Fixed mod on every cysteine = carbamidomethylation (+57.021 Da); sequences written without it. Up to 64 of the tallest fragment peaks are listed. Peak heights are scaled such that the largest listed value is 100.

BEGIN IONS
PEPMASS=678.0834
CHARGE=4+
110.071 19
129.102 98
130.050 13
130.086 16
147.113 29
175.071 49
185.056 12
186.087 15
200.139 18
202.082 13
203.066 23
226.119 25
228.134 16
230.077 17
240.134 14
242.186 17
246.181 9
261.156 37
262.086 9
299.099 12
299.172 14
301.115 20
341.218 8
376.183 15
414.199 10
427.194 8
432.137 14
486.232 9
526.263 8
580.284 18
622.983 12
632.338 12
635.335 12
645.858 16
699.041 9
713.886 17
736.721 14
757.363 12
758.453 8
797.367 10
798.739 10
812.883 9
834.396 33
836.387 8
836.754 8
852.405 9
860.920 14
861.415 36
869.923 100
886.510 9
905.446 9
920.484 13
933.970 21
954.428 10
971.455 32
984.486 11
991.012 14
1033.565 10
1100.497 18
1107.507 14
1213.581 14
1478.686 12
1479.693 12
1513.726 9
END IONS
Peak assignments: {"147.113": "y1 +K", "261.156": "y2 +N", "376.183": "y3 +D", "632.338": "y5 +QK", "834.396": "y7 +SD", "1100.497": "y9 +EH", "1213.581": "y10 +L", "1513.726": "y13 +SNV", "757.363": "y13²⁺", "580.284": "y15³⁺ +PQ", "933.970": "y16²⁺ +K", "622.983": "y16³⁺", "203.066": "b2 +DS", "432.137": "b4 +NN(+0.98)", "129.102": "y1-H2O", "130.086": "y1-NH3", "812.883": "y14-NH3²⁺", "185.056": "b2-H2O", "299.099": "b3-H2O", "861.415": "b16-NH3²⁺", "175.071": "a2", "186.087": "int(AN)", "200.139": "int(NI-CO)", "202.082": "int(SN)", "226.119": "int(PQ)", "228.134": "int(NI)", "230.077": "int(NN(+0.98))", "242.186": "int(LK)", "299.172": "int(ANI)", "301.115": "int(NN(+0.98)A)", "341.218": "int(NIL)", "414.199": "int(N(+0.98)ANI)", "427.194": "int(PQSN)", "486.232": "int(QKDN)", "526.263": "int(PQSNV)", "110.071": "Imm-H"}
Matches: {"DSNN(+0.98)ANILKPQSNVLEHSDQKDNK": 0.75, "DSNNAN(+0.98)ILKPQSNVLEHSDQKDNK": 0.15, "DSN(+0.98)NANILKPQSNVLEHSDQKDNK": 0.10}
Too few site-determining ions to place the modification firmly.
Observed mass: 2708.304 Da

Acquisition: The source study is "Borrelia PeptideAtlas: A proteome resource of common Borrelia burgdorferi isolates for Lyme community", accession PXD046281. Species: Borreliella burgdorferi. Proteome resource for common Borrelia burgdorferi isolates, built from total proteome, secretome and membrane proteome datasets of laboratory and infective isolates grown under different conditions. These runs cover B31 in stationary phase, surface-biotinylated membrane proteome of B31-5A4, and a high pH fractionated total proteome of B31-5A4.